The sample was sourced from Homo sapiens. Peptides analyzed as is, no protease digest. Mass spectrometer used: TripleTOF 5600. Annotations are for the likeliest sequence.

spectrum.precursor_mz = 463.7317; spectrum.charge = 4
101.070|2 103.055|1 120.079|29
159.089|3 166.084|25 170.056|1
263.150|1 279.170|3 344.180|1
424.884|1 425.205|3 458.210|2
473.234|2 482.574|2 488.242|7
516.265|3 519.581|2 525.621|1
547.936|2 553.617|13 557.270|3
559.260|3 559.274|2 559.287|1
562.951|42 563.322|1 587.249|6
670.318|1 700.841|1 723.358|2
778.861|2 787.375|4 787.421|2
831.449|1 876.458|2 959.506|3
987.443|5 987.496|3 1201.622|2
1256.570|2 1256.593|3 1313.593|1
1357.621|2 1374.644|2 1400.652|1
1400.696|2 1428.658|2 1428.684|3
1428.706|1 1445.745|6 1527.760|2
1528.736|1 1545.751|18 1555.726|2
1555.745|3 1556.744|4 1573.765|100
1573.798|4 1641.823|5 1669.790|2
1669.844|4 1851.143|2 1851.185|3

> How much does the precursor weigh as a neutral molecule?
1850.898 Da, calculated as (m/z − 1.00728) × 4.

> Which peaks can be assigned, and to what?
ion	m/z
b13	1573.77
b14(3+)	562.95
imm(F)	120.08
y1	166.08
a13	1545.75
b4	587.25
b12	1445.75
b13-NH3	1556.74
b13(2+)	787.38
b13-H2O	1555.75
imm(W)	159.09
b10(3+)	425.21
y2	279.17
a4	559.26
b3	458.21
b12(3+)	482.57
b10-NH3	1256.57
b11	1374.64
b12-NH3	1428.66
b11-NH3	1357.62
b14-NH3	1669.79
b12(2+)	723.36
b13-NH3(2+)	778.86
imm(Q)	101.07
b5-H2O	670.32

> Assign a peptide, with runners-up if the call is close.
WDRETRSARDTAQIF
Confidence: high, 99%